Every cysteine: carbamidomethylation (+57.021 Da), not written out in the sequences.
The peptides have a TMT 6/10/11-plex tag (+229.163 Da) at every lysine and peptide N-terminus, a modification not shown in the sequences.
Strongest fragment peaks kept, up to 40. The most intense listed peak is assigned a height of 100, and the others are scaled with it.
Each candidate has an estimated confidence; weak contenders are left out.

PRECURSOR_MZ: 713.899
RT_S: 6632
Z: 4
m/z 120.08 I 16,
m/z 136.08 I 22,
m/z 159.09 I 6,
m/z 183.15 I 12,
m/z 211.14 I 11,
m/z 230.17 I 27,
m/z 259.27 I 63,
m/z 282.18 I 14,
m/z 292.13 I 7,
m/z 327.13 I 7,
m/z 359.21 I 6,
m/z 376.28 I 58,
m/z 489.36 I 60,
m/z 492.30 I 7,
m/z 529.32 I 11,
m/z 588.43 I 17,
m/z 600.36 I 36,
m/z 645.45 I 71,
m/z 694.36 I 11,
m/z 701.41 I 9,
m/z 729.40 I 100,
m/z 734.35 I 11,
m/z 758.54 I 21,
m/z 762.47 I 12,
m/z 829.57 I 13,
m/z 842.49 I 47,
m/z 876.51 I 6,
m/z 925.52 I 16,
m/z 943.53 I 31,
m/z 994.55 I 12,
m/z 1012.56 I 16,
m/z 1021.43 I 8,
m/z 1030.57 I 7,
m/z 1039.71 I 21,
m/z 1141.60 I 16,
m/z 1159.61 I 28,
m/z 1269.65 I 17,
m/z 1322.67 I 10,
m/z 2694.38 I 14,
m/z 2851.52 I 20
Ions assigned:
  376.28 y(1) +K
  489.36 y(2) +L
  588.43 y(3) +V
  645.45 y(4) +G
  758.54 y(5) +I
  829.57 y(6) +A
  1039.71 y(8) +PL
  359.21 b(1) +E
  529.32 b(3) +LG
  600.36 b(4) +A
  729.40 b(5) +E
  842.49 b(6) +L
  943.53 b(7) +T
  1030.57 b(8) +S
  1159.61 b(9) +E
  1322.67 b(10) +Y
  925.52 b(7)-H2O
  1012.56 b(8)-H2O
  1141.60 b(9)-H2O
  701.41 a(5)
  183.15 int(PL-CO)
  211.14 int(PL)
  282.18 int(PLA)
  292.13 int(YQ)
  120.08 imm. F
  136.08 imm. Y
  230.17 tag ion
Ranking:
#1 ELGAELTSEYQDTFPLAIGVLK 99%
PTMs: only the fixed ones | Elemental formula: C125[13C]8H212N26[15N]2O40 | Theoretical neutral mass: 2851.5625 Da | Intensity explained: 78% | Bonds covered: 16 of 21 | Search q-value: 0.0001 | Organism: Bacillus subtilis | Order taken from the database: L2-G3, Q11-F14, P15-L16

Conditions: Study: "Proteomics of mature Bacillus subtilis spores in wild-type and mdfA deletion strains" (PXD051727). Sample origin: Bacillus subtilis PY79. Recorded for this sample: strain: PY79; material: mature spores; extract: high pH reversed-phase peptide fraction; fraction: 4. Proteins were digested with trypsin. Instrument: Orbitrap Fusion.